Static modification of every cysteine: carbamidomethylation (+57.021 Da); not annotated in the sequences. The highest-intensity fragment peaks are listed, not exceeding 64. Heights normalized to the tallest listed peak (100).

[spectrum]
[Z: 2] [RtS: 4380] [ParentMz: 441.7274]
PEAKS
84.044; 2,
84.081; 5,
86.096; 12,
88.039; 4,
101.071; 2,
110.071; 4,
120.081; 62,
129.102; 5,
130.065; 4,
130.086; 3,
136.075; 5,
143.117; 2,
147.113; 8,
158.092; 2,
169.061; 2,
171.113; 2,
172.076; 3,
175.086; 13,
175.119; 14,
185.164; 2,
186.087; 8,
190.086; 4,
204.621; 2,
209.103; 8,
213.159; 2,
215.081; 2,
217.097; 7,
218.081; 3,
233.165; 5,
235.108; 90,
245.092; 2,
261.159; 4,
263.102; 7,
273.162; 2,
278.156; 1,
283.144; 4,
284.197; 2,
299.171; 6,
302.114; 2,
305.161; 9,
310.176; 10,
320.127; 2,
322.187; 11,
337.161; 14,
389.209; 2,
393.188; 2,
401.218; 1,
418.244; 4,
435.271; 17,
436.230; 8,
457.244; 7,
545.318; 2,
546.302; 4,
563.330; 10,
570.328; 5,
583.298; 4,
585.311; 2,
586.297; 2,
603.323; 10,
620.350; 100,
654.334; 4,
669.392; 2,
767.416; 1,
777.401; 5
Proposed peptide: DFGQLFR (very high, 99%)
PTMs: none
Monoisotopic mass: 881.4396 Da
Error: +0.8 ppm
Cleavages seen: 6 of 6
Precursor neutral mass: 881.440 Da
Ion assignments: 620.350 = y5, 235.108 = a2, 120.081 = F immonium, 435.271 = y3, 175.119 = y1, 86.096 = L/I immonium, 322.187 = y2, 563.330 = y4, 603.323 = y5-NH3, 305.161 = y2-NH3, 186.087 = int(GQ), 263.102 = b2, 299.171 = int(GQL), 233.165 = int(LF-CO), 418.244 = y3-NH3, 261.159 = int(LF), 546.302 = y4-NH3, 88.039 = a1, 245.092 = b2-H2O, 158.092 = y1-NH3, 101.071 = Q immonium, 84.044 = Q-NH3 immonium, 302.114 = b3-H2O, 320.127 = b3, 545.318 = y4-H2O, 767.416 = y6
Apparently also in the isolation window: AHQVFAVLFYK [z=3] - 147.113 = y1, 209.103 = b2, 310.176 = y2, 337.161 = b3, 436.230 = b4, 457.244 = y3, 570.328 = y4, 583.298 = b5, 654.334 = b6, 669.392 = y5

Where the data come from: Species of origin: Toxoplasma gondii ME49. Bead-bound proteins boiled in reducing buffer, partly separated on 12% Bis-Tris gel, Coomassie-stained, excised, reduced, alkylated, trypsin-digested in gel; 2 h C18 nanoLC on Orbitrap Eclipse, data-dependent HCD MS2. Protease for the digest: trypsin. Spectra were acquired on Orbitrap Eclipse.